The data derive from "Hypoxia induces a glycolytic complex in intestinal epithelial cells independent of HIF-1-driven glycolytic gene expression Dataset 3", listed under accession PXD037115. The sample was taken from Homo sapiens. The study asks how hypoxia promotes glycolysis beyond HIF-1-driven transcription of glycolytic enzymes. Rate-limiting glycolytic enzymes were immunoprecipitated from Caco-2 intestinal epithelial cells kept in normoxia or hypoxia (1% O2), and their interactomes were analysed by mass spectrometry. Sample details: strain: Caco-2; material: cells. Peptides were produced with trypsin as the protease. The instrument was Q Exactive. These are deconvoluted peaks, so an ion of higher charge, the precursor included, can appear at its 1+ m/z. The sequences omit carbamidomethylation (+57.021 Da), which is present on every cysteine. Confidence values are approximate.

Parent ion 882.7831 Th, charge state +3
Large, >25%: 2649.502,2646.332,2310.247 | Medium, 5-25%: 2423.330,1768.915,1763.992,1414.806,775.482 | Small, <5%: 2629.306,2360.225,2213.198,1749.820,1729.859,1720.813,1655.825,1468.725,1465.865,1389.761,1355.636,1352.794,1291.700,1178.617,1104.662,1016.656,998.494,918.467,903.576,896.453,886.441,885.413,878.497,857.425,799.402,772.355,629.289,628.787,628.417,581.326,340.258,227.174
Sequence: TADDRVNPCIGGVILFHETLYQK
Match confidence: 60%
Observed mass: 2645.327 Da
What each peak is: 918.467 (y7); 1178.617 (y9); 1291.700 (y10); 772.355 (b7); 628.787 (b12^2+); 1355.636 (b13); 1468.725 (b14); 2646.332 (prec); 629.289 (b12^2+ 13C)